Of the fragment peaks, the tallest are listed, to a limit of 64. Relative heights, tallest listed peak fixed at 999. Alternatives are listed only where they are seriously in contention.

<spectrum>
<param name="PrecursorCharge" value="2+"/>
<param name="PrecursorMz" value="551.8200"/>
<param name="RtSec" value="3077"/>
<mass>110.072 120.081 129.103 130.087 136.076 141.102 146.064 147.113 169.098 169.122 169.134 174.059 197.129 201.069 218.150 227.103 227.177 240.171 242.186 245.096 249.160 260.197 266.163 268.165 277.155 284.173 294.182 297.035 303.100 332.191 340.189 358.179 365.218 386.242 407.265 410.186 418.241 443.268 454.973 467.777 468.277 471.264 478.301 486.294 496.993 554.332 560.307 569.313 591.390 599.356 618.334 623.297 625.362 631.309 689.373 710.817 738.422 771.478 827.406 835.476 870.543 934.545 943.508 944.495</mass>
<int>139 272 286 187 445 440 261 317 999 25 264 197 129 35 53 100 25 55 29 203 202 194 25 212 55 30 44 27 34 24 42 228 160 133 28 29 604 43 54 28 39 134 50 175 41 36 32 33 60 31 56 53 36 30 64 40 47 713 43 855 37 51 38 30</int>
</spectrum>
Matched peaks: 120.081 (Imm-F), 129.103 (y1-H2O), 130.087 (y1-NH3), 141.102 (a2), 147.113 (y1), 169.098 (b2), 169.134 (internal-PV-CO), 197.129 (internal-PV), 218.150 (y2), 227.177 (internal-II), 240.171 (a3), 245.096 (internal-PM(+15.99)), 268.165 (b3), 294.182 (internal-PVP), 358.179 (internal-PM(+15.99)I), 365.218 (b4), 386.242 (y7-CH4SO(2+)), 418.241 (y7(2+)), 467.777 (y8(2+)), 471.264 (internal-PM(+15.99)II), 478.301 (y4), 591.390 (y5), 618.334 (internal-PM(+15.99)IIF), 689.373 (internal-PM(+15.99)IIFA), 738.422 (b7), 771.478 (y7-CH4SO), 835.476 (y7), 870.543 (y8-CH4SO), 934.545 (y8)
Suggested sequence: APVPM(+15.99)IIFAK (almost certain, 99%)
Mass error: -0.2 ppm
Intensity explained: 71%
Bond coverage: 8 of 9
Source protein: Uroporphyrinogen decarboxylase (UROD, P06132)
Location: 254-263
Organism: Homo sapiens

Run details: Sample origin: Homo sapiens. MS/MS fragmentation: HCD.